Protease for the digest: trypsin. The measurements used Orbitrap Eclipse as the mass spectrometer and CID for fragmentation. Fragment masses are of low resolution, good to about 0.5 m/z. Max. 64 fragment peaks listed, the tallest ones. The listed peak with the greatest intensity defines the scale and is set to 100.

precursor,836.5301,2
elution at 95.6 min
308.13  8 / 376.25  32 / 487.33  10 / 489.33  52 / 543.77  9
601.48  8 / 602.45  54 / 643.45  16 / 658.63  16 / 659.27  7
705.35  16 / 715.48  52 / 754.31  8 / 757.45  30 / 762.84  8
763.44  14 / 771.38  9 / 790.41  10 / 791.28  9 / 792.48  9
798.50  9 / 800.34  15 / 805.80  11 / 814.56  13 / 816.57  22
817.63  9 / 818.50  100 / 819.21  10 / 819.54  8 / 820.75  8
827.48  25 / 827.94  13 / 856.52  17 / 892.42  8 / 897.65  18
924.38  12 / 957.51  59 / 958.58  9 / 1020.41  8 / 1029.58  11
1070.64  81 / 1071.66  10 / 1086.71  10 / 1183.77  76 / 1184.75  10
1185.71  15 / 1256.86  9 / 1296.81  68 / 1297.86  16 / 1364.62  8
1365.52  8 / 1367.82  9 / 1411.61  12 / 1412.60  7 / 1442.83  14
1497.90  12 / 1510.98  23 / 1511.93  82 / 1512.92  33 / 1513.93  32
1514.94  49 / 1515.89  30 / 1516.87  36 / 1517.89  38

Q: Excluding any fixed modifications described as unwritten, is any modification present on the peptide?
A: Yes. On the peptide: a TMTpro tag on the N-terminus.

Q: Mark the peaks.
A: 487.33 is y5, 643.45 is y7, 757.45 is y8, 856.52 is y9, 957.51 is y10, 1070.64 is y11, 1183.77 is y12, 1296.81 is y13, 376.25 is b1, 489.33 is b2, 602.45 is b3, 715.48 is b4, 816.57 is b5, 1029.58 is b7, 1086.71 is b8, 1185.71 is b9, 1256.86 is b10, 1497.90 is b13, 798.50 is b5-H2O, 897.65 is b6-H2O, 1367.82 is b12-NH3, 827.48 is prec-H2O++, 817.63 is b5 M+1, 958.58 is y10 M+1, 1071.66 is y11 M+1, 1184.75 is y12 M+1, 1297.86 is y13 M+1

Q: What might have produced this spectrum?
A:
- (tmtpro)-ALLLTVNGVAAGLR, high

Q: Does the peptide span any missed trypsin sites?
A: None.